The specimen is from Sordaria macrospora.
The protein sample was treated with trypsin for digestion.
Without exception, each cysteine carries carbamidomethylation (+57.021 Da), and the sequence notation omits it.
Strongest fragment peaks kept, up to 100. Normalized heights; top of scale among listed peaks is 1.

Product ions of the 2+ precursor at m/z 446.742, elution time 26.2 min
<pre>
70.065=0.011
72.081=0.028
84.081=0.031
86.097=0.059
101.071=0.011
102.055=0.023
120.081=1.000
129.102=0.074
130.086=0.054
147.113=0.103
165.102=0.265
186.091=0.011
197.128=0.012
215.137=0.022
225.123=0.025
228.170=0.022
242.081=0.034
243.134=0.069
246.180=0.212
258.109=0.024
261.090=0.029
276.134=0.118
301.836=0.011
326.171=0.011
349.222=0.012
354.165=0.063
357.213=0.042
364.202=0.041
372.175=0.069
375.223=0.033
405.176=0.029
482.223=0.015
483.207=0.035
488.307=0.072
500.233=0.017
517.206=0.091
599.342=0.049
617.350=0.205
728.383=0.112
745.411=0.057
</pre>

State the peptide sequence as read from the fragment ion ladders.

Precursor (2+) at m/z 446.742: neutral mass 891.469 Da.

The y series is read from the C-terminus and starts from water plus a proton (19.018):
y1 147.113: +128.095 = K
y2 246.180: +99.067 = V
y3 375.223: +129.043 = E
y4 488.307: +113.084 = L/I
y5 617.350: +129.043 = E
y6 745.411: +128.061 = Q
From the final y ion to the full peptide (MH+): 147.07 = F

b ladder from the N-terminus, baseline proton = 1.007:
b2 276.134: +275.127 = a mass that would fit F + Q, or K + M(+15.99)
b3 405.176: +129.042 = E

For the matched peptide, FQELEVK, the calculated mass is 891.470 Da. The ladders do not distinguish L from I.

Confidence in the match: 99%
Annotated peaks: 147.113 [y(1)], 246.180 [y(2)], 375.223 [y(3)], 488.307 [y(4)], 617.350 [y(5)], 745.411 [y(6)], 276.134 [b(2)], 405.176 [b(3)], 129.102 [y(1)-H2O], 130.086 [y(1)-NH3], 228.170 [y(2)-H2O], 357.213 [y(3)-H2O], 599.342 [y(5)-H2O], 728.383 [y(6)-NH3], 364.202 [y(6)-H2O 2+], 215.137 [internal EL-CO], 225.123 [internal EL-H2O], 243.134 [internal EL], 258.109 [internal QE], 354.165 [internal ELE-H2O], 372.175 [internal ELE], 500.233 [internal QELE], 72.081 [imm. V], 84.081 [imm. K-NH3], 86.097 [imm. L/I], 101.071 [imm. Q], 102.055 [imm. E], 120.081 [imm. F]